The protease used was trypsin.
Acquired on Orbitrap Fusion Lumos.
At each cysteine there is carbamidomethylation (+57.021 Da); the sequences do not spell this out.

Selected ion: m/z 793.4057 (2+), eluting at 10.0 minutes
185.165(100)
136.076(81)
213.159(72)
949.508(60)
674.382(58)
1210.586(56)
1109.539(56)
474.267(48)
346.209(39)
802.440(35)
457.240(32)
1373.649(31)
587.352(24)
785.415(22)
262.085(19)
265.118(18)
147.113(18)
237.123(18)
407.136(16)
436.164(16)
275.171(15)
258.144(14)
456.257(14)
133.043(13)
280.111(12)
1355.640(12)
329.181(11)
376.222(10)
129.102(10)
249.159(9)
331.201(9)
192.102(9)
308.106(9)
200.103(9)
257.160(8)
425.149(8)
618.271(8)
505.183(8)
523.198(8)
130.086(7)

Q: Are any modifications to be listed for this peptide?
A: No, none.

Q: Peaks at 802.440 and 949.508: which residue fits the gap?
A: Taking the difference yields 147.068, in agreement with phenylalanine (F), residue mass 147.068.

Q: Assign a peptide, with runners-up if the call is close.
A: VLYTCFQSIQAQK 0.99

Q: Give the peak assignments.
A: 185.17 = a2+, 136.08 = imm Y, 213.16 = b2+, 949.51 = y8+, 674.38 = y6+, 1210.59 = y10+, 1109.54 = y9+, 474.27 = y4+, 346.21 = y3+, 802.44 = y7+, 457.24 = y4-NH3+, 1373.65 = y11+, 587.35 = y5+, 785.42 = y7-NH3+, 262.09 = internal TC, 265.12 = internal YT, 147.11 = y1+, 237.12 = internal YT-CO, 407.14 = internal YTC-H2O, 436.16 = internal CFQ, 275.17 = y2+, 258.14 = y2-NH3+, 456.26 = y4-H2O+, 133.04 = imm C(cam), 280.11 = internal CF-CO, 1355.64 = y11-H2O+, 329.18 = y3-NH3+, 376.22 = b3+, 129.10 = y1-H2O+, 308.11 = internal CF, 200.10 = internal QA, 257.16 = y2-H2O+, 425.15 = internal YTC, 523.20 = internal CFQS, 130.09 = y1-NH3+

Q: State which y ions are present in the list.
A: y1, y2, y3, y4, y5, y6, y7, y8, y9, y10 and y11.

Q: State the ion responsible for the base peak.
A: m/z 185.165, ion a2+, the first 2 residues (VL), charge 1+, minus CO.

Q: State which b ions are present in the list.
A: b2 and b3.